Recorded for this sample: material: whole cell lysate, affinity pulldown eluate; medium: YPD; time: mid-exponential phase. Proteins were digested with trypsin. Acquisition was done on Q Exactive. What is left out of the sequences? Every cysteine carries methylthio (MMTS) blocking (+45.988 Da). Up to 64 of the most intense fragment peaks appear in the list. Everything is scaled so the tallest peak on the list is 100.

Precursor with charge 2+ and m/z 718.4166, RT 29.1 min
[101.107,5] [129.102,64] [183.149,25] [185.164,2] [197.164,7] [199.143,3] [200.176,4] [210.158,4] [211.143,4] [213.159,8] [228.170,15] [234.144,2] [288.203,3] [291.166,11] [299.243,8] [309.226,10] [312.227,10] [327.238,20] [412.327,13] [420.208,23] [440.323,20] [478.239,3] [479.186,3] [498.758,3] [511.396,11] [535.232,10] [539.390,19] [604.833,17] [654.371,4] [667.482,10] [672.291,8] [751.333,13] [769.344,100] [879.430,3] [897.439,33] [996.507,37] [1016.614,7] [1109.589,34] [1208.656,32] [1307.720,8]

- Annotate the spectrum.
  y2 at 234.144, y3 at 291.166, y4 at 420.208, y5 at 535.232, y6 at 672.291, y7 at 769.344, y8 at 897.439, y9 at 996.507, y9^2 at 498.758, y10 at 1109.589, y11 at 1208.656, y11^2 at 604.833, y12 at 1307.720, y12^2 at 654.371, b2 at 228.170, b3 at 327.238, b4 at 440.323, b5 at 539.390, b6 at 667.482, b9 at 1016.614, y1-H2O at 129.102, y7-H2O at 751.333, y8-H2O at 879.430, b2-H2O at 210.158, b2-NH3 at 211.143, b3-H2O at 309.226, a1 at 101.107, a2 at 200.176, a3 at 299.243, a4 at 412.327, a5 at 511.396, VI-CO internal at 185.164, VV internal at 199.143, VI internal at 213.159, VVI internal at 312.227, KPHD internal at 478.239, PHDE internal at 479.186

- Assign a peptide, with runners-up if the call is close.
  KVVIVKPHDEGSK
Conf.: 99%
Other possibilities: nothing close